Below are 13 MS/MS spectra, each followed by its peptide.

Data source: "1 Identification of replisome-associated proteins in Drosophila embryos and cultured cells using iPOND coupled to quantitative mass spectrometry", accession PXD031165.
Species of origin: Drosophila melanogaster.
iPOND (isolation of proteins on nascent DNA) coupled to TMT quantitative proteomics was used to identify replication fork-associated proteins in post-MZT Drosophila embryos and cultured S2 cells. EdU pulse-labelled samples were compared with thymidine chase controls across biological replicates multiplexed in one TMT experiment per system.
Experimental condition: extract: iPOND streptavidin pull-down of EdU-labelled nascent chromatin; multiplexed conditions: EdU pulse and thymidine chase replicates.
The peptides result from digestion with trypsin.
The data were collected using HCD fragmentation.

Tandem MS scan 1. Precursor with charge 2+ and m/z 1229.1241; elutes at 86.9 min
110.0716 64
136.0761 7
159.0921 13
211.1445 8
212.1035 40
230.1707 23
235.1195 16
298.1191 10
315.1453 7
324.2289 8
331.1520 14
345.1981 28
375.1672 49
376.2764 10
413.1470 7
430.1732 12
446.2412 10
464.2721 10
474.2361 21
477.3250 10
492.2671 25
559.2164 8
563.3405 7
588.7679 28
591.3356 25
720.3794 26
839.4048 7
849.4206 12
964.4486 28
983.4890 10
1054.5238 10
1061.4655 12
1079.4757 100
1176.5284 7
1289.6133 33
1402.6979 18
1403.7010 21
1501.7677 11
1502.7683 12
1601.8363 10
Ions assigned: 110.07 is imm H; 136.08 is imm Y; 211.14 is internal PL; 212.10 is internal PN; 230.17 is tag ion; 235.12 is internal HP; 324.23 is internal PLL; 345.20 is b1; 375.17 is internal PNY; 464.27 is a2; 474.24 is internal PNYV; 492.27 is b2; 563.34 is a3; 591.34 is b3; 720.38 is b4; 839.40 is y7-H2O; 849.42 is b5; 964.45 is b6; 983.49 is y17++; 1061.47 is b7-H2O; 1079.48 is b7; 1176.53 is b8; 1289.61 is b9; 1402.70 is b10; 1403.70 is b10 isotope; 1501.77 is b11; 1502.77 is b11 isotope
Candidate sequences:
#1 [TMT6plex]-DFVEEDDPLLVVHPNYVVE, probability 99%
Mods: a TMT 6/10/11-plex tag on the N-terminus; Precursor error: +0.9 ppm; Bonds covered: 11 of 18

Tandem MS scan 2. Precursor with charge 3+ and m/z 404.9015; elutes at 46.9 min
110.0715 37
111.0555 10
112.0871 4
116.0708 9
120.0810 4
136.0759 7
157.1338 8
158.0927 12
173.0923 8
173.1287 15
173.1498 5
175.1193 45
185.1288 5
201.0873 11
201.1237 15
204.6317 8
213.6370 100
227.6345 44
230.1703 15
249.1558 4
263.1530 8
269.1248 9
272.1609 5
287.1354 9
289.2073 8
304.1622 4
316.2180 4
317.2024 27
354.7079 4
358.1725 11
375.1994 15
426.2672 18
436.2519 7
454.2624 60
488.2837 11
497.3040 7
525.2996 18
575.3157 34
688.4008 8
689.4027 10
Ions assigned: 110.07 is imm H; 112.09 is imm R-NH3; 157.13 is internal AL-CO; 158.09 is y1-NH3; 173.09 is internal AE-CO; 173.13 is internal LS-CO; 175.12 is y1; 185.13 is internal AL; 201.09 is internal AE; 201.12 is internal LS; 227.63 is b2++; 230.17 is tag ion; 263.15 is b3++; 272.16 is internal ALS; 287.14 is y2-NH3; 289.21 is a1; 304.16 is y2; 317.20 is b1; 358.17 is y3-NH3; 375.20 is y3; 426.27 is a2; 436.25 is b2-H2O; 454.26 is b2; 488.28 is y4; 497.30 is a3; 525.30 is b3; 575.32 is y5; 688.40 is y6
Candidate sequences:
#1 [TMT6plex]-SHALSLAER, probability 99%
Mods: a TMT 6/10/11-plex tag on the N-terminus; Precursor error: +0.1 ppm; Bonds covered: 8 of 8

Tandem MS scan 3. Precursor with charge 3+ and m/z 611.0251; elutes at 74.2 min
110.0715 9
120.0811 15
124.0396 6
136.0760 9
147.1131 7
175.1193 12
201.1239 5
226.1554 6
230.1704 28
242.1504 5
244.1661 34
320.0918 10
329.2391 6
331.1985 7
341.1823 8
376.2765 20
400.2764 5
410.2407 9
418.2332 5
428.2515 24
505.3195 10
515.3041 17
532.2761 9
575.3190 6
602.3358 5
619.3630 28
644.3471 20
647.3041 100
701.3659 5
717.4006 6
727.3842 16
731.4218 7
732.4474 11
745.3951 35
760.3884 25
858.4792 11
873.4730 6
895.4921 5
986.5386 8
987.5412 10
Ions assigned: 230.17 is tag ion; 329.24 is b1; 376.28 is y1; 400.28 is b2; 505.32 is y2; 515.30 is b3; 602.34 is y3-NH3; 619.36 is y3; 644.35 is b4; 717.40 is a5; 727.38 is b5-H2O; 732.45 is y4; 745.40 is b5; 858.48 is b6; 986.54 is b7; 987.54 is b7 isotope
Candidate sequences:
#1 [TMT6plex]-VADETIQLINEK[TMT6plex], probability 99%
Mods: a TMT 6/10/11-plex tag on the N-terminus and a TMT 6/10/11-plex tag on K12; Precursor error: +1.7 ppm; Bonds covered: 11 of 11

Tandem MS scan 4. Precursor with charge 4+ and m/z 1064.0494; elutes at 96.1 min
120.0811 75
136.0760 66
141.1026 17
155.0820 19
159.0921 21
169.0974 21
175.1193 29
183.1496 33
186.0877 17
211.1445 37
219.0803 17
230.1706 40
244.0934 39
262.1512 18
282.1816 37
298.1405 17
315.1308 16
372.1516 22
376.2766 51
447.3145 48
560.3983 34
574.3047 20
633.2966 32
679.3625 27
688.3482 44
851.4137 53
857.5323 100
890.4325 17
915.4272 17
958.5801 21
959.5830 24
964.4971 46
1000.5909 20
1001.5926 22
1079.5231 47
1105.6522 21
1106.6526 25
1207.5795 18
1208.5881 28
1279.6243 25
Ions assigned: 120.08 is imm F; 136.08 is imm Y; 141.10 is internal PA-CO; 169.10 is internal PA; 183.15 is internal IP-CO; 186.09 is internal GQ; 211.14 is internal IP; 230.17 is tag ion; 244.09 is internal DQ; 282.18 is internal PLA; 298.14 is internal PAE; 315.13 is internal DQA; 372.15 is internal DQAG; 376.28 is y1; 447.31 is y2; 560.40 is y3; 574.30 is b3; 688.35 is b4; 851.41 is b5; 857.53 is y6; 958.58 is y7; 959.58 is y7 isotope; 964.50 is b6; 1079.52 is b7; 1105.65 is y8; 1106.65 is y8 isotope; 1207.58 is b8
Candidate sequences:
#1 [TMT6plex]-QTDNYLDQAGQDASIPLAFQAGDDIGTLFTPAELAK[TMT6plex], probability 90%
Mods: a TMT 6/10/11-plex tag on the N-terminus and a TMT 6/10/11-plex tag on K36; Precursor error: +2.4 ppm; Bonds covered: 12 of 35

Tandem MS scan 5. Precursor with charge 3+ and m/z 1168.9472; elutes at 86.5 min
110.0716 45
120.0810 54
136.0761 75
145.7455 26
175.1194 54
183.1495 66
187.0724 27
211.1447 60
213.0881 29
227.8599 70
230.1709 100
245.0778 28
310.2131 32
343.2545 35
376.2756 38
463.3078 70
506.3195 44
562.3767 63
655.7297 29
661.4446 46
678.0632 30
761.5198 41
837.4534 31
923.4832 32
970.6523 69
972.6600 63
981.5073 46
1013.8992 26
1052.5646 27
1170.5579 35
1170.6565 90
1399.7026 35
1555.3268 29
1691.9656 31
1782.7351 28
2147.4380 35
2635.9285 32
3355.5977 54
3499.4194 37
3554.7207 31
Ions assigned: 136.08 is imm Y; 230.17 is tag ion; 310.21 is internal PIV; 343.25 is b1; 376.28 is y1; 463.31 is y2; 506.32 is b2; 562.38 is y3; 661.44 is y4; 923.48 is b6; 970.65 is y7
Candidate sequences:
#1 [TMT6plex]-LYSWGSGVNNQLGVGDGDDELEPIVVVSK[TMT6plex], probability 90%
Mods: a TMT 6/10/11-plex tag on the N-terminus and a TMT 6/10/11-plex tag on K29; Precursor error: +0.2 ppm; Bonds covered: 8 of 28

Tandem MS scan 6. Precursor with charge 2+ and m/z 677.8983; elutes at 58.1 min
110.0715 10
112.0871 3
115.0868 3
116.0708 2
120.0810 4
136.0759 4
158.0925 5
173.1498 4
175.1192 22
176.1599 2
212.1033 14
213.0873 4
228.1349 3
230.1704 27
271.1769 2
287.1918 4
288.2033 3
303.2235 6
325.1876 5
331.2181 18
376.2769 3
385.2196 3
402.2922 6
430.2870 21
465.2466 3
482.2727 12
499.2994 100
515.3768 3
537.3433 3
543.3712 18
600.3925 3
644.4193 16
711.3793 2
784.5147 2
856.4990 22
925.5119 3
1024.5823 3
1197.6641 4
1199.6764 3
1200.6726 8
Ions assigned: 112.09 is imm R-NH3; 158.09 is y1-NH3; 175.12 is y1; 212.10 is internal PN; 213.09 is internal PD; 228.13 is internal NL; 230.17 is tag ion; 271.18 is y2-NH3; 288.20 is y2; 303.22 is a1; 325.19 is internal PNL; 331.22 is b1; 385.22 is y3-NH3; 402.29 is a2; 430.29 is b2; 482.27 is y4-NH3; 499.30 is y4; 515.38 is a3; 543.37 is b3; 644.42 is b4; 711.38 is y6; 856.50 is b6; 925.51 is y8; 1024.58 is y9
Candidate sequences:
#1 [TMT6plex]-TVITPDPNLR, probability 99%
Mods: a TMT 6/10/11-plex tag on the N-terminus; Precursor error: +0.1 ppm; Bonds covered: 7 of 9

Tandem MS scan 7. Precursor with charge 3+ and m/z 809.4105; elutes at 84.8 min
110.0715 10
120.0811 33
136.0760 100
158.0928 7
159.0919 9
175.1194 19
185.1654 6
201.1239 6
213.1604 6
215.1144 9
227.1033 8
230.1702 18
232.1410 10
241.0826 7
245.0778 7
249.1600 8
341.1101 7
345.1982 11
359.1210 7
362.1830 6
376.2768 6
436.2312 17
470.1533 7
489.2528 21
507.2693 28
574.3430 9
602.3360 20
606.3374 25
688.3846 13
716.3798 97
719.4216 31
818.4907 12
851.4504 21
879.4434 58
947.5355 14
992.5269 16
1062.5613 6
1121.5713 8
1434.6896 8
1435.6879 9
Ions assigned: 120.08 is imm F; 136.08 is imm Y; 158.09 is y1-NH3; 175.12 is y1; 185.17 is internal VL-CO; 201.12 is internal SL; 213.16 is internal VL; 215.11 is y2-NH3; 230.17 is tag ion; 232.14 is y2; 245.08 is internal DE; 341.11 is internal END-H2O; 345.20 is b1; 359.12 is internal END; 362.18 is y3-NH3; 436.23 is y4; 489.25 is b3; 507.27 is y5; 574.34 is a4; 602.34 is b4; 606.34 is y6; 688.38 is a5; 716.38 is b5; 719.42 is y7; 818.49 is y8; 851.45 is a6; 879.44 is b6; 947.54 is y9; 992.53 is b7; 1062.56 is y10; 1121.57 is b8; 1434.69 is y13; 1435.69 is y13 isotope
Candidate sequences:
#1 [TMT6plex]-DGSLNYIEENDEVLVAGFGR, probability 90%
Mods: a TMT 6/10/11-plex tag on the N-terminus; Precursor error: +5.5 ppm; Bonds covered: 16 of 19

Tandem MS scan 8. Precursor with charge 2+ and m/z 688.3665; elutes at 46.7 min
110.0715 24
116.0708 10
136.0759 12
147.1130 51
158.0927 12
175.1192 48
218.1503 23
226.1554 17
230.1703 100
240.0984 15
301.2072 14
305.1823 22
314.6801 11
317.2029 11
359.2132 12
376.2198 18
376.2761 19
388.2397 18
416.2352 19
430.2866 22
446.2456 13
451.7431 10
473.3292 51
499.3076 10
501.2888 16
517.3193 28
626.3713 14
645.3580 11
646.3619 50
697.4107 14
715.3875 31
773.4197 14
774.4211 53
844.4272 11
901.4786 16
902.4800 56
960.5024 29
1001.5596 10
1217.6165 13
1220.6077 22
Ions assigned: 158.09 is y1-NH3; 175.12 is y1; 230.17 is tag ion; 388.24 is a2; 416.24 is b2; 626.37 is b4; 697.41 is b5; 960.50 is y9
Candidate sequences:
#1 [TMT6plex]-GEPIAC[Carbamidomethyl]GSTVR, probability 90%
Mods: a TMT 6/10/11-plex tag on the N-terminus and carbamidomethylation on C6; Precursor error: +4.1 ppm; Bonds covered: 4 of 10

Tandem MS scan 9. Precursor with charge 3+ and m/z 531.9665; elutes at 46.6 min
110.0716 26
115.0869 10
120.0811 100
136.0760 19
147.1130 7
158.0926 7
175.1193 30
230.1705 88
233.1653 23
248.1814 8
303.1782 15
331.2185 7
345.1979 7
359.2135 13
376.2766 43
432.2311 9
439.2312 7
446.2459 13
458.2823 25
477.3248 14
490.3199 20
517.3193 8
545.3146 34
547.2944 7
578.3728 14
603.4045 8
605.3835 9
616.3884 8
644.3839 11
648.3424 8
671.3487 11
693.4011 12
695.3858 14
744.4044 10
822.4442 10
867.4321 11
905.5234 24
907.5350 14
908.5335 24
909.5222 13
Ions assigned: 230.17 is tag ion; 376.28 is y1; 446.25 is b2; 490.32 is y2; 547.29 is b3; 603.40 is y3; 648.34 is b4
Candidate sequences:
#1 [TMT6plex]-SETTNQTLNK[TMT6plex], probability 90%
Mods: a TMT 6/10/11-plex tag on the N-terminus and a TMT 6/10/11-plex tag on K10; Precursor error: +0.1 ppm; Bonds covered: 6 of 9

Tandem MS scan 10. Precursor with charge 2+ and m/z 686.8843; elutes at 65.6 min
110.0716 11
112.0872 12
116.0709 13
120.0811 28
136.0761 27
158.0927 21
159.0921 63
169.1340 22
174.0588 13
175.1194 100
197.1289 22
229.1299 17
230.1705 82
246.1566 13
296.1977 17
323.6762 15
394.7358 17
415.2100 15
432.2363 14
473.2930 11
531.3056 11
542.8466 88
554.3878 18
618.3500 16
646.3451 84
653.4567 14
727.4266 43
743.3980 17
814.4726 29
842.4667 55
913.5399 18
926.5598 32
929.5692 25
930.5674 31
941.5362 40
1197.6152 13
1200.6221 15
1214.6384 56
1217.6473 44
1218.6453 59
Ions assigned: 112.09 is imm R-NH3; 158.09 is y1-NH3; 159.09 is imm W; 169.13 is internal PV-CO; 174.06 is b1; 175.12 is y1; 197.13 is internal PV; 229.13 is y2-NH3; 230.17 is tag ion; 246.16 is y2; 296.20 is internal PVV; 415.21 is y3-NH3; 432.24 is y3; 473.29 is internal DK[TMT6plex]; 531.31 is y4; 542.85 is y7++; 554.39 is internal K[TMT6plex]PV; 618.35 is a3; 646.35 is b3; 653.46 is internal K[TMT6plex]PVV; 727.43 is y6; 743.40 is b4; 814.47 is a5; 842.47 is b5; 913.54 is a6; 941.54 is b6
Candidate sequences:
#1 [Acetyl]-MDK[TMT6plex]PVVWAR, probability 99%
Mods: acetylation on the N-terminus and a TMT 6/10/11-plex tag on K3; Precursor error: +0.3 ppm; Bonds covered: 8 of 8

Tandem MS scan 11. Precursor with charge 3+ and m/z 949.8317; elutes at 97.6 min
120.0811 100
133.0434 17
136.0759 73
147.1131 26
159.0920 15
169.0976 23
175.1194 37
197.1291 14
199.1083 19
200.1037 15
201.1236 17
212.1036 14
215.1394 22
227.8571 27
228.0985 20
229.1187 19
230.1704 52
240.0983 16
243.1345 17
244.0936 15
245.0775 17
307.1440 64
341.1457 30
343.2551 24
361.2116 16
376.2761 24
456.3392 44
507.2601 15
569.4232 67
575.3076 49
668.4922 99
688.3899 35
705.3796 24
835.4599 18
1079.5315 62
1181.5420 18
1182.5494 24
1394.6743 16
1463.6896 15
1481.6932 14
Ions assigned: 120.08 is imm F; 175.12 is y1; 230.17 is tag ion; 343.26 is b1; 456.34 is b2; 569.42 is b3; 668.49 is b4; 1181.54 is y10; 1182.55 is y10 isotope
Candidate sequences:
#1 [TMT6plex]-ILLVPTDQEIESVFSDETAENLR, probability 90%
Mods: a TMT 6/10/11-plex tag on the N-terminus; Precursor error: -0.7 ppm; Bonds covered: 6 of 22

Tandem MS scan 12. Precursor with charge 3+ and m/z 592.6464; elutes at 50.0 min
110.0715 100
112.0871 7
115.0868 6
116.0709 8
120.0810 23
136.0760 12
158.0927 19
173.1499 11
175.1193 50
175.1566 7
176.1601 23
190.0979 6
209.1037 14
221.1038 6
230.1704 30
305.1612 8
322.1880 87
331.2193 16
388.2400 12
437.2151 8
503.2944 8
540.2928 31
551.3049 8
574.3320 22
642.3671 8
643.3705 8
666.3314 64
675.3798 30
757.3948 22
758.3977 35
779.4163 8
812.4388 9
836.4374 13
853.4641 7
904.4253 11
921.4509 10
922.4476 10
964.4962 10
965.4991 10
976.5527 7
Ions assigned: 110.07 is imm H; 112.09 is imm R-NH3; 136.08 is imm Y; 158.09 is y1-NH3; 175.12 is y1; 230.17 is tag ion; 388.24 is b2; 503.29 is y5; 551.30 is b3; 574.33 is y6; 666.33 is b4; 675.38 is y7; 779.42 is b5; 812.44 is y8; 836.44 is b6; 964.50 is b7; 965.50 is b7 isotope
Candidate sequences:
#1 [TMT6plex]-SAYDLGQHTAATGVR, probability 99%
Mods: a TMT 6/10/11-plex tag on the N-terminus; Precursor error: +0.5 ppm; Bonds covered: 10 of 14

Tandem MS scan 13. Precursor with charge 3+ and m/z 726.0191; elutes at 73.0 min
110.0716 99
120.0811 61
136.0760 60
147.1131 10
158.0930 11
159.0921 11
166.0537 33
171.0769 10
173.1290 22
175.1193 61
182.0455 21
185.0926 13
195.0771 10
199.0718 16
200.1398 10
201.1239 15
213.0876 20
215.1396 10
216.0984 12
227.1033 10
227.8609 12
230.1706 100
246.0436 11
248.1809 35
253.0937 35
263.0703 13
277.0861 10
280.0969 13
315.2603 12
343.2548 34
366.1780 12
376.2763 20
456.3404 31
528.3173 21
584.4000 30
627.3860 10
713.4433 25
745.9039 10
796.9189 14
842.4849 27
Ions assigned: 110.07 is imm H; 166.05 is y1; 216.10 is y2-CH4SO; 230.17 is tag ion; 263.07 is y2-NH3; 280.10 is y2; 315.26 is a1; 343.25 is b1; 366.18 is internal LHD; 456.34 is b2; 584.40 is b3; 713.44 is b4; 842.48 is b5
Candidate sequences:
#1 [TMT6plex]-LLQEEM[Oxidation]EATLHDIQNM[Oxidation], probability 90%
Mods: a TMT 6/10/11-plex tag on the N-terminus, oxidation on M6 and oxidation on M16; Precursor error: -1.6 ppm; Bonds covered: 7 of 15